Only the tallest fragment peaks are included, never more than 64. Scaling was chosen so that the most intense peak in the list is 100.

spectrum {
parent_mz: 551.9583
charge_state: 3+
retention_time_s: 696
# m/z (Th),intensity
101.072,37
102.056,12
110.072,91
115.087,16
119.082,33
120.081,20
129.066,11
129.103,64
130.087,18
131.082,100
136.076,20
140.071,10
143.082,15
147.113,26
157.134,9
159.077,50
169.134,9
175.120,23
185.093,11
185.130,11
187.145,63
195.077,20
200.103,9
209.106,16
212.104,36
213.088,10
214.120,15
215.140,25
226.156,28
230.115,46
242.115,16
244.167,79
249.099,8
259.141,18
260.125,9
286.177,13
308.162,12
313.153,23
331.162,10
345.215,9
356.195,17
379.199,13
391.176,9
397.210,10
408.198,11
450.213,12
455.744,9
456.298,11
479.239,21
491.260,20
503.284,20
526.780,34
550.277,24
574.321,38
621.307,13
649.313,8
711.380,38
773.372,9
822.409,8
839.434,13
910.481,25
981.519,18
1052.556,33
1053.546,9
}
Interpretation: SATQTIAAAQHAASTPK
Confidence: confident
Modifications: none; Calculated mass: 1652.8482 Da; Cleavages seen: 12 of 16; Source protein: Talin-1 (TLN1, Q9Y490); Precursor neutral mass: 1652.853 Da; Residues the ladder does not order: S1-A2, Q4-I6, A13-S14
Ion assignments:
| m/z | ion |
|---|---|
| 101.072 | Imm-Q |
| 110.072 | Imm-H |
| 115.087 | internal-AA-28 |
| 129.103 | y1-18 |
| 130.087 | y1-17 |
| 131.082 | a2 |
| 143.082 | internal-AA |
| 147.113 | y1 |
| 157.134 | internal-IA-28 |
| 159.077 | b2 |
| 185.130 | internal-IA |
| 187.145 | internal-TI-28 |
| 200.103 | internal-AQ |
| 209.106 | internal-HA |
| 212.104 | internal-TQ-18 |
| 214.120 | internal-AAA |
| 215.140 | internal-TI |
| 226.156 | y2-18 |
| 230.115 | internal-TQ |
| 242.115 | b3-18 |
| 244.167 | y2 |
| 260.125 | b3 |
| 286.177 | internal-TIA |
| 313.153 | internal-TQT-18 |
| 331.162 | internal-TQT |
| 345.215 | y3 |
| 356.195 | y7^2 |
| 408.198 | internal-AAQH |
| 455.744 | y9^2 |
| 491.260 | y10^2 |
| 503.284 | y5 |
| 526.780 | y11^2 |
| 574.321 | y6 |
| 711.380 | y7 |
| 822.409 | y8-17 |
| 839.434 | y8 |
| 910.481 | y9 |
| 981.519 | y10 |
| 1052.556 | y11 |

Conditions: Taxon: Homo sapiens. Sample details: strain: HUVEC (primary human umbilical vein endothelial cells); material: endothelial cells; treatment: interleukin 1-beta; extract: cytoplasmic fraction; method: Q Exactive, data-dependent acquisition, label-free. Peptides were fragmented with HCD.